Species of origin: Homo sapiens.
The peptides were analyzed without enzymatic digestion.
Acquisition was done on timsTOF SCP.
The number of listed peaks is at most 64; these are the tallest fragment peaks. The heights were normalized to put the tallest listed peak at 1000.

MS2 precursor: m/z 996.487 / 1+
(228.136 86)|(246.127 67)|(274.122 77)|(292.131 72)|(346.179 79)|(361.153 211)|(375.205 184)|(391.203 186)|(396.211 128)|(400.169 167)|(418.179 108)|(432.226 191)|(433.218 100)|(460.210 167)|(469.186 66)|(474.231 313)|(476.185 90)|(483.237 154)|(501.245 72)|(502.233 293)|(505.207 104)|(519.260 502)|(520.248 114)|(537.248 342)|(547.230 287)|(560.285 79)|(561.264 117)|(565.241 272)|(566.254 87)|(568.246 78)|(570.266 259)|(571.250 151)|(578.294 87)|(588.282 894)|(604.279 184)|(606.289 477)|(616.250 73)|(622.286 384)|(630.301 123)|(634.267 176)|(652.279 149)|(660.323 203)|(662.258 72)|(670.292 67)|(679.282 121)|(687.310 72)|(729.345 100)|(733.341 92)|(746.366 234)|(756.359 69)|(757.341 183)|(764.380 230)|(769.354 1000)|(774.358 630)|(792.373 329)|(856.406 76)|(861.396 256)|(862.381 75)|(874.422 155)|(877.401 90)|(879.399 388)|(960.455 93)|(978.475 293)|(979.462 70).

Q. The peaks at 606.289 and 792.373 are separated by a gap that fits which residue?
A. With a residue mass of 186.079, tryptophan (W) matches the gap of 186.084.

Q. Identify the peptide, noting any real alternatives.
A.
- NIFGSSWSV, 99%

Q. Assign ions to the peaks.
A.
- 769.354: y(7)
- 588.282: b(6)-H2O
- 774.358: b(7)-H2O
- 519.260: b(5)
- 606.289: b(6)
- 879.399: b(8)
- 622.286: y(6)
- 792.373: b(7)
- 502.233: b(5)-NH3
- 978.475: p-H2O
- 861.396: b(8)-H2O
- 764.380: a(7)
- 361.153: internal SSW
- 432.226: b(4)
- 391.203: y(3)
- 604.279: y(6)-H2O
- 375.205: b(3)
- 418.179: internal GSSW
- 578.294: a(6)
- 228.136: b(2)
- 274.122: internal SW
- 862.381: b(8)-NH3
- 501.245: b(5)-H2O
- 292.131: internal FGS
- 979.462: p-NH3
- 246.127: internal SW-CO

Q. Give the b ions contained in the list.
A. b2, b3, b4, b5, b6, b7 and b8.

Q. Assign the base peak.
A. The ion observed at m/z 769.354 is y(7). It represents the last 7 residues (FGSSWSV), charge 1+.

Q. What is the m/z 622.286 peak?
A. The ion y(6) accounts for m/z 622.286: the last 6 residues (GSSWSV), charge 1+.